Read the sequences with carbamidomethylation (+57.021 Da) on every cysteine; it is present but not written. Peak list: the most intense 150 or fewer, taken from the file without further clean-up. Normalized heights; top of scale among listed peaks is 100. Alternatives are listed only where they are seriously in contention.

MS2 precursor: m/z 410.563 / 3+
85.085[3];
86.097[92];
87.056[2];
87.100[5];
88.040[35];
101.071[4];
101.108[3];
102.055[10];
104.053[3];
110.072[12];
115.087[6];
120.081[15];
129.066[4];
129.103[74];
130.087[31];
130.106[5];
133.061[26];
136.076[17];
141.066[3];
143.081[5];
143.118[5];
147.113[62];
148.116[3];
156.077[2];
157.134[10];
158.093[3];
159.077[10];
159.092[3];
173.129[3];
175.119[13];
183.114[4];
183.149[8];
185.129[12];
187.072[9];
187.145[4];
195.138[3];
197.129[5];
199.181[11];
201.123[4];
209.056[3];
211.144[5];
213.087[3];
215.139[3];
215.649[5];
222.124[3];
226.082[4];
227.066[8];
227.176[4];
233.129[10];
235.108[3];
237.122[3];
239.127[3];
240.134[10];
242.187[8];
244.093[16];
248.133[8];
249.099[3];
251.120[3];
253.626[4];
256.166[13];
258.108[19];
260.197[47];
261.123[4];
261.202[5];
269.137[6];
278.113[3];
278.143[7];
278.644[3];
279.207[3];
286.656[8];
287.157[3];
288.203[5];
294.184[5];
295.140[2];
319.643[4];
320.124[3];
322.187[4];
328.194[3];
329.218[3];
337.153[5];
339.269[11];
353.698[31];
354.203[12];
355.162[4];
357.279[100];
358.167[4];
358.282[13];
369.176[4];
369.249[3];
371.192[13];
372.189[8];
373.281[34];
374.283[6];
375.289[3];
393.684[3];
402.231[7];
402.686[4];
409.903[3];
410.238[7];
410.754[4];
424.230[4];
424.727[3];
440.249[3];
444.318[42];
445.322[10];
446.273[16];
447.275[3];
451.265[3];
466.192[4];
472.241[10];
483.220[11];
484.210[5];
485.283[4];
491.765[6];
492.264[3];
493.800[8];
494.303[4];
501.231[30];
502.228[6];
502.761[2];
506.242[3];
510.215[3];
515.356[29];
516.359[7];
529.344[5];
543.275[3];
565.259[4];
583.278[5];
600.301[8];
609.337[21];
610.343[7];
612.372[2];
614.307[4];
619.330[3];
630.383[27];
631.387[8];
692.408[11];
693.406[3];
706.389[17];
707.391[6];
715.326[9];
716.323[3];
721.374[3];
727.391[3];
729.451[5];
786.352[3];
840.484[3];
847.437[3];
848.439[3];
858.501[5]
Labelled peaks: y1 at 147.113; y2 at 260.197; y3 at 373.281; y3++ at 187.145; y4 at 444.318; y5 at 515.356; y6 at 630.383; y7 at 729.451; y8 at 858.501; y9++ at 493.800; b2 at 244.093; b3 at 372.189; b4 at 501.231; b4++ at 251.120; b5 at 600.301; b6 at 715.326; b6++ at 358.167; b7++ at 393.684; y1-H2O at 129.103; y1-NH3 at 130.087; y2-H2O at 242.187; y6-H2O at 612.372; y8-H2O at 840.484; y9-NH3++ at 485.283; b2-H2O at 226.082; b2-NH3 at 227.066; b3-NH3 at 355.162; b4-H2O at 483.220; b4-NH3 at 484.210; b5-NH3 at 583.278; a1 at 88.040; int(AA-CO) at 115.087; int(AA) at 143.081; int(AL-CO) at 157.134; int(DA-CO) at 159.077; int(AL) at 185.129; int(DA) at 187.072; int(LL-CO) at 199.181; int(LL) at 227.176; int(AAL) at 256.166; int(DAA) at 258.108; int(AALL) at 369.249; int(DAAL) at 371.192; int(KEVD) at 472.241; imm. L/I at 86.097; imm. Q at 101.071; imm. K at 101.108; imm. E at 102.055; imm. L/I M+1 at 87.100; y1-H2O M+1 at 130.106; y1 M+1 at 148.116; y2 M+1 at 261.202; y3 M+1 at 374.283; y3 M+2 at 375.289; y4 M+1 at 445.322; y9++ M+1 at 494.303; y5 M+1 at 516.359; y6 M+1 at 631.387; b6 M+1 at 716.323
Best candidate: DQKEVDAALLK
Posterior probability: 0.99
Runners-up: none close
Calculated monoisotopic mass: 1228.6663 Da
Intensity explained: 57%
Backbone bonds with an ion: 9 of 10
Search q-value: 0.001
Source protein: Large ribosomal subunit protein eL6 (RpL6, Q9V9W3)

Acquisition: organism=Drosophila melanogaster. Recorded for this sample: material: third instar larvae; genotype: mef2-Gal4 > UAS-Nep4A::roGFP (muscle overexpression of GFP-tagged Nep4); treatment: bait: Nep4A::roGFP; extract: anti-GFP pull-down, on-bead tryptic digest. Cleavage enzyme: trypsin. What were the spectra measured on? Q Exactive.